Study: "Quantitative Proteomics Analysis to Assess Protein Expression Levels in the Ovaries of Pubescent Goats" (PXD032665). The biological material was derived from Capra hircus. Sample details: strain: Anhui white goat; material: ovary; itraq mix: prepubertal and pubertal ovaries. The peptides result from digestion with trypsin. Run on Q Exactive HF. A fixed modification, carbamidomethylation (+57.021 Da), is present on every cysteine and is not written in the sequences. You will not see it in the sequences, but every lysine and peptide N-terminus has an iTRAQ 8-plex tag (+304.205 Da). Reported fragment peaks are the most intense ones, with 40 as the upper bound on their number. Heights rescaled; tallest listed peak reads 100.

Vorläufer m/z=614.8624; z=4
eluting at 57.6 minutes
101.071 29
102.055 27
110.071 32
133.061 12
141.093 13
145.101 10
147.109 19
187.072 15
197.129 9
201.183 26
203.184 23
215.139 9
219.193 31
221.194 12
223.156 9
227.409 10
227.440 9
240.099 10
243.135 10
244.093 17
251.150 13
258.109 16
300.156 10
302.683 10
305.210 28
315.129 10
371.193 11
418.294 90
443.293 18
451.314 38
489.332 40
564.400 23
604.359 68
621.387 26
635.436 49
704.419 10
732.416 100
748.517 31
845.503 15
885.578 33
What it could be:
1) IADQLEAGLEQVHLALK (confidence 99%)
Modified residues: only the fixed ones
Monoisotopic mass: 2455.4260 Da
Precursor error: -2.2 ppm
Matched intensity: 78%
Bonds covered: 10 of 16
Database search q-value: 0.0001
Stretches of unproven order: E6-V12
Explained peaks:
imm Q: 101.071
imm E: 102.055
imm H: 110.071
int. AD: 187.072
int. LE-CO: 215.139
int. HL-CO: 223.156
int. EQ-H2O: 240.099
int. LE: 243.135
int. DQ: 244.093
int. HL: 251.150
int. EQ: 258.109
int. GLE: 300.156
intact tag: 305.210
int. ADQ: 315.129
int. QLE: 371.193
b1: 418.294
y5++: 443.293
y1: 451.314
b2: 489.332
y2: 564.400
b3: 604.359
y3: 635.436
a4: 704.419
b4: 732.416
y4: 748.517
b5: 845.503
y5: 885.578